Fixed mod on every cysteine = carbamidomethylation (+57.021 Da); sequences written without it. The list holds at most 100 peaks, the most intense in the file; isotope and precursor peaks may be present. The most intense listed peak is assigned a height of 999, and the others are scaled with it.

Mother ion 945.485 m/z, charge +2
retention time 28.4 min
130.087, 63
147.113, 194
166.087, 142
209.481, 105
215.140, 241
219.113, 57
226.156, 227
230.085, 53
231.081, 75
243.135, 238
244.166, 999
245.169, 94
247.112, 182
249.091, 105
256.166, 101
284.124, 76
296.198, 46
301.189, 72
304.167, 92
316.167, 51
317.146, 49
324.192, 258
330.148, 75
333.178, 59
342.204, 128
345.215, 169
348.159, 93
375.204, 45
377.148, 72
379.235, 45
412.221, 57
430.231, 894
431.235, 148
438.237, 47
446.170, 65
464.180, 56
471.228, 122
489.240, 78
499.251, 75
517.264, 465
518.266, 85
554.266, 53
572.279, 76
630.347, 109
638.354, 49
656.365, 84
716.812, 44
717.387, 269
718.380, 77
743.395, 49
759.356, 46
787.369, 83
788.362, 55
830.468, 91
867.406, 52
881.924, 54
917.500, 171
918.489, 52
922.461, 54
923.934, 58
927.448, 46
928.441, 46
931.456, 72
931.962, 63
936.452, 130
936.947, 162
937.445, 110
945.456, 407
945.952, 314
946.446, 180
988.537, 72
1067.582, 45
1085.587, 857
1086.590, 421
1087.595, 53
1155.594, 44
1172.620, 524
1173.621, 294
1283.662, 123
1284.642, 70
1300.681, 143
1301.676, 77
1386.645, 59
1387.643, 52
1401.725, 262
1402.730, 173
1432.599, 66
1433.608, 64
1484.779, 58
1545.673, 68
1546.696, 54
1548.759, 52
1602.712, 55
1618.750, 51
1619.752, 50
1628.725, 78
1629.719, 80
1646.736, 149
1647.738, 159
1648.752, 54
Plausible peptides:
- EIVM(ox)TQSPASLSLSPGEK (99%)
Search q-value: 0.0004
Stretches of unproven order: E1-I2, G16-E17
Fragment ions:
ion	m/z
y1-NH3	130.087
y1	147.113
a2	215.140
M(ox)T-H2O internal	231.081
b2	243.135
VM(ox) internal	247.112
M(ox)T internal	249.091
PGE internal	284.124
TQS internal	317.146
b3-H2O	324.192
VM(ox)T-H2O internal	330.148
y3	333.178
b3	342.204
VM(ox)T internal	348.159
M(ox)TQ internal	377.148
y4-H2O	412.221
y4	430.231
y4 isotope	431.235
M(ox)TQS internal	464.180
b4-H2O	471.228
b4	489.240
y5-H2O	499.251
y5	517.264
y5 isotope	518.266
b5-H2O	572.279
y6	630.347
y7	717.387
b7-H2O	787.369
y8	830.468
y9	917.500
y10	988.537
y11-H2O	1067.582
y11	1085.587
y11 isotope	1086.590
y11 2nd isotope	1087.595
y12	1172.620
y12 isotope	1173.621
y13-NH3	1283.662
y13	1300.681
y13 isotope	1301.676
y14	1401.725
y14 isotope	1402.730
y15	1548.759

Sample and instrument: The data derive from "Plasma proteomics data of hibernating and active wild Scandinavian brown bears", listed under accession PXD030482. Material from Ursus arctos arctos was analysed. Conditions of this sample: material: blood plasma (EDTA); extract: 50K MWCO filter permeate. Proteins were proteolysed with trypsin. The mass spectrometer used was Q Exactive HF, with HCD as the fragmentation method.